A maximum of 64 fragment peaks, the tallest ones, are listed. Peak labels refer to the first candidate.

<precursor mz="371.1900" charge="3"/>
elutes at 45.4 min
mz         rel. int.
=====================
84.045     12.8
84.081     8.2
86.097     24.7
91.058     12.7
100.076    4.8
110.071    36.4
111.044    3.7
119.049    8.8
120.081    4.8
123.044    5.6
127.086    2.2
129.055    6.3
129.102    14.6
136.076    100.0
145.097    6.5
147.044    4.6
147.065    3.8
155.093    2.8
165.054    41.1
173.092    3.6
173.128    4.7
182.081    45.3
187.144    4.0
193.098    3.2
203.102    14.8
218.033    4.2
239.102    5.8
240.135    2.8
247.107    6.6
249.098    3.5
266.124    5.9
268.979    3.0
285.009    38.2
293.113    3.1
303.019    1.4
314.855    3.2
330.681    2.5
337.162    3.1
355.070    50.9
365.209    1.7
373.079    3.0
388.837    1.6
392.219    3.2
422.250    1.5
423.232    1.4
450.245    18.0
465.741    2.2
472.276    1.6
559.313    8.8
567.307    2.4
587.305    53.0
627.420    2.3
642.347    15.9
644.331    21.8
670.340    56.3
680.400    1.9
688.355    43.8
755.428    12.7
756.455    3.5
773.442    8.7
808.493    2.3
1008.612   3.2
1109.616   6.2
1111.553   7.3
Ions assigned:
y1+ +Y	182.081
b2+ +HQ	266.124
b3+ +A	337.162
b4+ +I	450.245
b5+ +H	587.305
b6+ +T	688.355
b8++ +IE	465.741
y2-H2O+	293.113
b2-NH3+	249.098
b6-H2O+	670.340
b7-H2O++	392.219
a4+	422.250
a5+	559.313
parent+	1111.553
int. AIHT	423.232
immonium E-H2O	84.045
immonium L/I	86.097
immonium H	110.071
immonium Y	136.076
Call: HQAIHTIEY [0.99]
Molecular formula: C50H74N14O15
Precursor mass error: +2.1 ppm
Bond coverage: 6 of 8

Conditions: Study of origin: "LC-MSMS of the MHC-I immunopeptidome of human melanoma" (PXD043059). The biological material was derived from Homo sapiens. Sample conditions: extract: MHC class I immunoprecipitated peptides. Enzyme field: none; sample not digested. Which instrument? orbitrap.